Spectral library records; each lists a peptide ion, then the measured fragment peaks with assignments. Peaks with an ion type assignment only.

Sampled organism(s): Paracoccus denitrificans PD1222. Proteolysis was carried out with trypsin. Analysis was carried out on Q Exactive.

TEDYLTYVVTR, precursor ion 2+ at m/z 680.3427
738.416; 10000 [y6]
203.103; 8694 [a2]
346.125; 8497 [b3]
1129.591; 7069 [y9]
231.097; 6367 [b2]
175.119; 5980 [y1]
851.500; 5358 [y7]
637.368; 3813 [y5]
136.076; 3518 [immonium Y]
671.344; 3139 [parent-H2O++]
201.124; 2580 [internal-VT]
102.056; 2573 [immonium E]
1014.564; 2261 [y8]
474.303; 2058 [y4]
481.195; 1589 [a4]
217.083; 1583 [internal-ED-CO]
417.247; 1529 [y7-H2O++]
375.236; 1488 [y3]
328.114; 1369 [b3-H2O]
251.103; 1247 [internal-DY-CO]
215.140; 1231 [internal-LT]
509.188; 670 [b4]
158.092; 657 [y1-NH3]
279.098; 650 [internal-DY]
245.078; 626 [internal-ED]
197.129; 618 [internal-LT-H2O]
276.166; 529 [y2]
183.114; 467 [internal-VT-H2O]
259.142; 426 [y2-NH3]
604.263; 404 [b5-H2O]
157.107; 372 [y1-H2O]
112.087; 352 [immonium R-NH3]
364.188; 342 [internal-TYV]
How sure: 0.99

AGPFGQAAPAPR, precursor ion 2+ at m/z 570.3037
767.416; 10000 [y8]
440.263; 6155 [y4]
582.335; 5502 [y6]
217.134; 5452 [internal-PF-CO]
511.300; 3996 [y5]
914.474; 3780 [y9]
226.119; 3110 [b3]
506.266; 2962 [y10++]
710.391; 2383 [y7]
175.119; 2048 [y1]
245.128; 1997 [internal-PF]
255.145; 1953 [y2-NH3]
272.171; 1931 [y2]
155.082; 1914 [internal-GP]
120.081; 1910 [immonium F]
430.208; 1679 [b5]
302.150; 1391 [internal-GPF]
129.066; 680 [b2]
402.212; 664 [a5]
101.071; 651 [a2]
127.087; 646 [internal-GP-CO]
750.388; 629 [y8-NH3]
84.045; 565 [immonium Q-NH3]
172.108; 563 [internal-QA-CO]
423.237; 562 [y4-NH3]
200.104; 561 [internal-QA]
112.087; 550 [immonium R-NH3]
How sure: 0.99

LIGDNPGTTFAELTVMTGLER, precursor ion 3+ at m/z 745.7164
706.353; 10000 [y6]
474.267; 6514 [y4]
906.469; 5928 [y8]
805.435; 4900 [y7]
175.119; 4573 [y1]
575.316; 4141 [y5]
197.129; 3994 [internal-LT-H2O]
201.124; 2947 [internal-TV]
199.181; 2925 [a2]
173.129; 2659 [internal-TV-CO]
513.265; 1177 [b5]
1216.580; 1171 [b12]
851.423; 1094 [b9-H2O]
227.176; 1045 [b2]
215.139; 919 [internal-LT]
171.113; 917 [internal-IG]
1019.561; 861 [y9]
201.087; 792 [internal-AE]
304.166; 710 [y2]
How sure: 0.99